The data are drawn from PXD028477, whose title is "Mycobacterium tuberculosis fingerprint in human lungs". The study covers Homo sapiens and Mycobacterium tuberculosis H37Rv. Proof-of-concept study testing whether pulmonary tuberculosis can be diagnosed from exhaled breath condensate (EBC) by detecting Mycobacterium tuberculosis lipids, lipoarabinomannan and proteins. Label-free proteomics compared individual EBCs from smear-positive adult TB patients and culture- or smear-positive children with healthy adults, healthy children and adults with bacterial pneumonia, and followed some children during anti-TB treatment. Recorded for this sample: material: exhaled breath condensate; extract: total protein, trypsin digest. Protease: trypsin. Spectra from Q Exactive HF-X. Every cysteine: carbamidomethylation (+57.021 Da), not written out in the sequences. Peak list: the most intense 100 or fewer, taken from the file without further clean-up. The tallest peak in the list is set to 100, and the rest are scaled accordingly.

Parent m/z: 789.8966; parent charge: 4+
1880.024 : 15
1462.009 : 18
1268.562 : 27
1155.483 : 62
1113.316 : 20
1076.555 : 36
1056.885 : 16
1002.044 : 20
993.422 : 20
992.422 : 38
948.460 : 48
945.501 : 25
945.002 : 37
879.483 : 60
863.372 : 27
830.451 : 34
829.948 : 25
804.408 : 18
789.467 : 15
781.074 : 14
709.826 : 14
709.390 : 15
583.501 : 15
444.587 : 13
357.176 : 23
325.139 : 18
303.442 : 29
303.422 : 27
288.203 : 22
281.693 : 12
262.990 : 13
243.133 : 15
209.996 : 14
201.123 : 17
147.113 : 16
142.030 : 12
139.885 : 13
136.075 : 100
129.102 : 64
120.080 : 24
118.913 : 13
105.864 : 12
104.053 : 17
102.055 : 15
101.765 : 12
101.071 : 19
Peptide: KLEDDFDEYIMVIENIIKSGSDEVQVK (confidence 0.90)
PTMs: none
Chemical formula: C139H222N32O49S
Mass error: -0.4 ppm
Bond coverage: 10 of 26
Protein's organism: Bos taurus
Stretches of unproven order: K1-D7, I13-I17, S19-G20, S21-V26
What each peak is:
imm(Q) 101.071
imm(E) 102.055
imm(M) 104.053
imm(F) 120.080
y1-H2O 129.102
imm(Y) 136.075
y1 147.113
int. LE 243.133
int. IEN 357.176
y7 804.408
y15^2 829.948
y15^2 M+1 830.451
b7 863.372
y16^2 879.483
y17^2 945.002
y17^2 M+1 945.501
y9 948.460
b8 992.422
b8 M+1 993.422
y10 1076.555
b9 1155.483
b10 1268.562